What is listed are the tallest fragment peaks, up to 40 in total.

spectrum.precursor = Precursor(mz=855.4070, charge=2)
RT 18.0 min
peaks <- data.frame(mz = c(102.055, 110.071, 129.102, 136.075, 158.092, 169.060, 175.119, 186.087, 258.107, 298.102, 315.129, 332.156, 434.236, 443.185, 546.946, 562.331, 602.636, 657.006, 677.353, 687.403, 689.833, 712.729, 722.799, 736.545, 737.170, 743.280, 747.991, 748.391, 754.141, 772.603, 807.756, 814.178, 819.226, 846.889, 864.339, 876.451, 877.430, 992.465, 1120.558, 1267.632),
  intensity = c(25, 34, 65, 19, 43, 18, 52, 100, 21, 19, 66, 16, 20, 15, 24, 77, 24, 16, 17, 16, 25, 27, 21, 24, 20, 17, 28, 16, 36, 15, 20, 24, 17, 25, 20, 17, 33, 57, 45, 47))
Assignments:
- E immonium, 102.055
- a2, 158.092
- b2-NH3, 169.060
- y1, 175.119
- b2, 186.087
- EQ internal, 258.107
- b3-NH3, 298.102
- b3, 315.129
- y4, 434.236
- b4, 443.185
- y5, 562.331
- y6, 677.353
- y12-NH3++, 689.833
- y7, 748.391
- parent-NH3++, 846.889
- y8, 877.430
- y9, 992.465
- y10, 1120.558
- y11, 1267.632
Best match: NAEQFKDQ[+0.9840]ADKASTR (95%)
Mods: deamidation on Q8
Elemental formula: C70H112N22O28
Monoisotopic mass: 1708.8016 Da
Precursor error: -1.3 ppm
Share of listed intensity explained: 59%
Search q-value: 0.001
Residues the ladder does not order: N1-A2, A12-T14

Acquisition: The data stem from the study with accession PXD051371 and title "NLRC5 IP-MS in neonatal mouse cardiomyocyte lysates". Sampled organism(s): Mus musculus. The protein sample was treated with trypsin for digestion. Fragment spectra were generated by HCD and measured on Q Exactive HF.